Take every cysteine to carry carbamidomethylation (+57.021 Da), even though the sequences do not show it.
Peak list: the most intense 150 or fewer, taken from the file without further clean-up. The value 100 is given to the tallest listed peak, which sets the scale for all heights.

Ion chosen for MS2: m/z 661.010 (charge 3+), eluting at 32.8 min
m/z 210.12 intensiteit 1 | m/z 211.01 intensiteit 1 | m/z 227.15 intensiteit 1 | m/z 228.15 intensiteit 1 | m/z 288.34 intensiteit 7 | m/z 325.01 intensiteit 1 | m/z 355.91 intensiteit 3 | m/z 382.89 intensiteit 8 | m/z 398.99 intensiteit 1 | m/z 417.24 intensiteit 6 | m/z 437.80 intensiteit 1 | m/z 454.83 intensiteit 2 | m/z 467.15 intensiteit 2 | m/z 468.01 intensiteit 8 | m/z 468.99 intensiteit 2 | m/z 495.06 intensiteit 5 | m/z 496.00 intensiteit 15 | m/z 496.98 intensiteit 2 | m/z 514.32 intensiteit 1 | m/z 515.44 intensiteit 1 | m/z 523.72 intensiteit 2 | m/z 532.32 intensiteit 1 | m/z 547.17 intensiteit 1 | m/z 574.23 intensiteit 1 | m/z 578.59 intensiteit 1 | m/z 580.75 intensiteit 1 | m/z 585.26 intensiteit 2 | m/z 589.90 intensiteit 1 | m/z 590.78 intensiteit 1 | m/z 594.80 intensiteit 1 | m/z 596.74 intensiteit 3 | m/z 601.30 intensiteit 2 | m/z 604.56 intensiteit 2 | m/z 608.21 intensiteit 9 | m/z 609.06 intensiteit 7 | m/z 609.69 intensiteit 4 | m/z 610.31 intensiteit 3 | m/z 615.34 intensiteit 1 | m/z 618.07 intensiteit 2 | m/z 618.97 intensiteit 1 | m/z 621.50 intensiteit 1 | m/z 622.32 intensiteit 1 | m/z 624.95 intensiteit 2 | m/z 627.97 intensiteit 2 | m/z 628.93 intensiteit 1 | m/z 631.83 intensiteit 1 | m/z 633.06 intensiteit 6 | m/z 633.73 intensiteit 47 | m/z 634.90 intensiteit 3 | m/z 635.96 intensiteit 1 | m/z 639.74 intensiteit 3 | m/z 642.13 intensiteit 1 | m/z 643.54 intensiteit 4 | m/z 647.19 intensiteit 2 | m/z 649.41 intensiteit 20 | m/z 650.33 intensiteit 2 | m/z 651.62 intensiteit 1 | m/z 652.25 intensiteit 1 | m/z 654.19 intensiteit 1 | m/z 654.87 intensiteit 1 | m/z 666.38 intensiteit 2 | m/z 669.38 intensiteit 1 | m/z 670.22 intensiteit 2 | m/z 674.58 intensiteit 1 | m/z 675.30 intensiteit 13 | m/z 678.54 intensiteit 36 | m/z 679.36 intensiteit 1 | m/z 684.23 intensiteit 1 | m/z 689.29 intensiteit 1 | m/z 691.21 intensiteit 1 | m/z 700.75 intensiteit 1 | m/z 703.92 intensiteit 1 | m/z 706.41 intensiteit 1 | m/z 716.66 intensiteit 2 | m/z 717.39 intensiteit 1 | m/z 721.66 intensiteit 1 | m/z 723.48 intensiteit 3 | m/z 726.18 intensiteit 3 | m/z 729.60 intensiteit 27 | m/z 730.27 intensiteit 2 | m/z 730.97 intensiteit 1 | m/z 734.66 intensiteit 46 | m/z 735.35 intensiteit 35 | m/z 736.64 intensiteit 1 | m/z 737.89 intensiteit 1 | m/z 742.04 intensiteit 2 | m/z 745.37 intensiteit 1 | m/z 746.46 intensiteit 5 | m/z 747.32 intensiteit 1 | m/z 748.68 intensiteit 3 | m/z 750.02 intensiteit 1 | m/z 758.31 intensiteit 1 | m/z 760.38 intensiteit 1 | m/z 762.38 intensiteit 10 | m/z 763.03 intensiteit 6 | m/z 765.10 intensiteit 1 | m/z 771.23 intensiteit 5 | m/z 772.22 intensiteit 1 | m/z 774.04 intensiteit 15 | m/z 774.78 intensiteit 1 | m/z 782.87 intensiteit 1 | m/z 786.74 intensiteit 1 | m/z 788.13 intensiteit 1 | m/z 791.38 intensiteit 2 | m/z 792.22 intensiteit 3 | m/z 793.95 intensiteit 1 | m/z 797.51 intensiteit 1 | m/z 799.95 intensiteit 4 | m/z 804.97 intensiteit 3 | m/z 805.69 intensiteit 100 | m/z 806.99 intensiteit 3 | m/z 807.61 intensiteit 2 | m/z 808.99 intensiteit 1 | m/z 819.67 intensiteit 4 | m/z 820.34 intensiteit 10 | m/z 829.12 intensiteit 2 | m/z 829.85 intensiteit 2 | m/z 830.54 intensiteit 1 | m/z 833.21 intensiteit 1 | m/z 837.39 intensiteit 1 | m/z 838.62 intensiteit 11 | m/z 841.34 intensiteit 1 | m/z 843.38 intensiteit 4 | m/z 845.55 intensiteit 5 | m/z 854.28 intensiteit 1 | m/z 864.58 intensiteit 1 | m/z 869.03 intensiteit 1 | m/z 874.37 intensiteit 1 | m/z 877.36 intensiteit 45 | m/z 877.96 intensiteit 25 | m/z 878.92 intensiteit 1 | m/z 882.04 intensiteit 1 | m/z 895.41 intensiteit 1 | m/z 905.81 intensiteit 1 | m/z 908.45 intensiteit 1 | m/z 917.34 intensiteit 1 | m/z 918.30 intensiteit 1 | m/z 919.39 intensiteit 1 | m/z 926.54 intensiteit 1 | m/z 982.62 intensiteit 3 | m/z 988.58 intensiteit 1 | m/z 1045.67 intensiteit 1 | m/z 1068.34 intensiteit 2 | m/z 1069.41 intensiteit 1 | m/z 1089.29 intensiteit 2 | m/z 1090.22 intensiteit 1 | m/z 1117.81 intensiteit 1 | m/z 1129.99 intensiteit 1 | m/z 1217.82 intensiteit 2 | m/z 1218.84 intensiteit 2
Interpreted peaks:
mz,ion
288.34,y2 +LR
417.24,y3 +E
633.73,y5 +TD
746.46,y6 +I
495.06,y8^2 +NK
678.54,y11^2 +YM[Oxidation]G
734.66,y12^2 +I
791.38,y13^2 +I
820.34,y14^2 +G
877.36,y15^2 +D
675.30,b12^2
729.60,y6-NH3
608.21,b6-H2O
774.04,b14-H2O^2
838.62,b15-H2O^2
634.90,y5 isotope
747.32,y6 isotope
Match: QVDGIIYM[Oxidation]GNKITDELR
Match probability: 99%
Close rivals: -
PTMs: oxidation on M8
Formula: C85H141N23O29S
Theoretical neutral mass: 1979.9986 Da
Matched intensity: 40%
Cleavages seen: 10 of 16
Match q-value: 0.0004
Species: Trichococcus patagoniensis
Neutral mass: 1980.008 Da
Order not shown by the fragments: Q1-V2, Y7-G9, N10-K11, T13-D14, L16-R17

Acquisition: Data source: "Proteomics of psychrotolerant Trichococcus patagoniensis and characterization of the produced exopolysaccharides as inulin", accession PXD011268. The analysed material came from Trichococcus patagoniensis. Sample details: strain: DSM 18806T; material: cells; treatment: growth at 0 °C; extract: French press lysate, in-gel tryptic digest; fraction: gel slice c. The peptides result from digestion with trypsin. The fragmentation method was CID, and the measurements were made on LTQ Orbitrap. Fragment tolerance: 0.5 m/z.